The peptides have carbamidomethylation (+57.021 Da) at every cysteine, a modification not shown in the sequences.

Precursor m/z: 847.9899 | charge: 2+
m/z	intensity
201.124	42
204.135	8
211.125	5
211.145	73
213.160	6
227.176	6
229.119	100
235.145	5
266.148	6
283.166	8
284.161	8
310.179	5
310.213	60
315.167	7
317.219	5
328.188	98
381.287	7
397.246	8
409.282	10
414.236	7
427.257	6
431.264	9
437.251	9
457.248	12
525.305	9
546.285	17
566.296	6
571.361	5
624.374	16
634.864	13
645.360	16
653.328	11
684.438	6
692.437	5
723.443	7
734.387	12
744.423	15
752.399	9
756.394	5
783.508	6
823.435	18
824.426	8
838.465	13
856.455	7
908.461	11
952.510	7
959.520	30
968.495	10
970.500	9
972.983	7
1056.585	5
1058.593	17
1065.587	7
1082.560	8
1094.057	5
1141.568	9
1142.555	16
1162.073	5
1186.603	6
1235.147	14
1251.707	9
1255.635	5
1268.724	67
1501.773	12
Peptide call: unassigned
Observed mass: 1693.965 Da

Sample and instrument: The biological source of the sample is Galleria mellonella. The sample: material: saliva; time: larva; medium: beeswax. The enzyme used for digestion was trypsin. Measurements were performed with Q Exactive HF as the instrument.